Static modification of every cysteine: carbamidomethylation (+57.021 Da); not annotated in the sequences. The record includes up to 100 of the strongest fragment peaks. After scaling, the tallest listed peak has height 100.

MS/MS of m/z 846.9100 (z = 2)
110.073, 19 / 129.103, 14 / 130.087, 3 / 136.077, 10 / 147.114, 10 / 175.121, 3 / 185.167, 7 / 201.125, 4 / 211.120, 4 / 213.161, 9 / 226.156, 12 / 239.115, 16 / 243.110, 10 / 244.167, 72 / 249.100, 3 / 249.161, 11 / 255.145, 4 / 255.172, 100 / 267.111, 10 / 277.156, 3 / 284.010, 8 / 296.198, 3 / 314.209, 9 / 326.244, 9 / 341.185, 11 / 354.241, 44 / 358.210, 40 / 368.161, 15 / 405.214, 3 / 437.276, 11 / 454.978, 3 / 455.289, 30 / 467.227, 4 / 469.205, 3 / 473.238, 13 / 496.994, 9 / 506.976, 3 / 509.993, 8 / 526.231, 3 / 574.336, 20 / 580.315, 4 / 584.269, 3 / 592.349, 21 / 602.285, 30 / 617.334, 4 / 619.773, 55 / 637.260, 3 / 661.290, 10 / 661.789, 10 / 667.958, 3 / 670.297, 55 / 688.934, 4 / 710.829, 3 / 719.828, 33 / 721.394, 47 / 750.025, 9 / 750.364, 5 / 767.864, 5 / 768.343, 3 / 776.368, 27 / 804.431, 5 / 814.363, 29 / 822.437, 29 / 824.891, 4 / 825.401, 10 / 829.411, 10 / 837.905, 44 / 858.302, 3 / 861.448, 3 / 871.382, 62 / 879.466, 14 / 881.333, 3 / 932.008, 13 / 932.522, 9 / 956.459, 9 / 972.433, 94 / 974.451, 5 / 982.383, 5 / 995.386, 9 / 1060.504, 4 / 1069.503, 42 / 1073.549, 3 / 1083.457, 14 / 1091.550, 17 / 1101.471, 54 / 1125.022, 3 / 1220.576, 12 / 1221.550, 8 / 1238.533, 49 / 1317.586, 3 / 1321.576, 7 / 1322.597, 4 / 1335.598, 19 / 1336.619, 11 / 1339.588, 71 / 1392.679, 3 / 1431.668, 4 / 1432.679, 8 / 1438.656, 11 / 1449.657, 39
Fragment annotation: y1+ +K = 147.114; y2+ +P = 244.167; y3+ +N = 358.210; y4+ +D = 473.238; y5+ +E = 602.285; y7+ +PD = 814.363; y8+ +G = 871.382; y9+ +T = 972.433; y10+ +E = 1101.471; y11+ +H = 1238.533; y11++ = 619.773; y12+ +T = 1339.588; y12++ = 670.297; y13+ +V = 1438.656; y13++ = 719.828; y14++ +L = 776.368; b2+ +[+42.0106]-VL = 255.172; b3+ +V = 354.241; b4+ +T = 455.289; b5+ +H = 592.349; b6+ +E = 721.394; b7+ +T = 822.437; b8+ +G = 879.466; b10+ +PD = 1091.550; b11+ +E = 1220.576; b12+ +D = 1335.598; b13+ +N = 1449.657; y1-H2O+ = 129.103; y1-NH3+ = 130.087; y2-H2O+ = 226.156; y3-NH3+ = 341.185; y5-H2O+ = 584.269; y10-H2O+ = 1083.457; y12-H2O+ = 1321.576; y12-H2O++ = 661.290; y12-NH3++ = 661.789; y13-H2O++ = 710.829; y14-NH3++ = 767.864; b4-H2O+ = 437.276; b5-H2O+ = 574.336; b7-H2O+ = 804.431; b8-H2O+ = 861.448; a3+ = 326.244; precursor-H2O++ = 837.905; LV-CO internal = 185.167; VT internal = 201.125; TH-CO internal = 211.120; LV internal = 213.161; TH internal = 239.115; HE-H2O internal = 249.100; HE internal = 267.111; LVT-H2O internal = 296.198; LVT internal = 314.209; THE internal = 368.161; VTHE internal = 467.227; THET internal = 469.205; imm(H) = 110.073
Sequences that fit:
1) [+42.0106]-VLVTHETGPDEDNPK - fairly confident, 90%
PTMs: acetylation on the N-terminus
Elemental formula: C72H113N19O28
Calculated monoisotopic mass: 1691.8002 Da
Cleavages seen: 13 of 14
Precursor neutral mass: 1691.805 Da

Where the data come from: Material from Homo sapiens was analysed. The peptides come from proteins digested with trypsin. Fragmentation technique: HCD.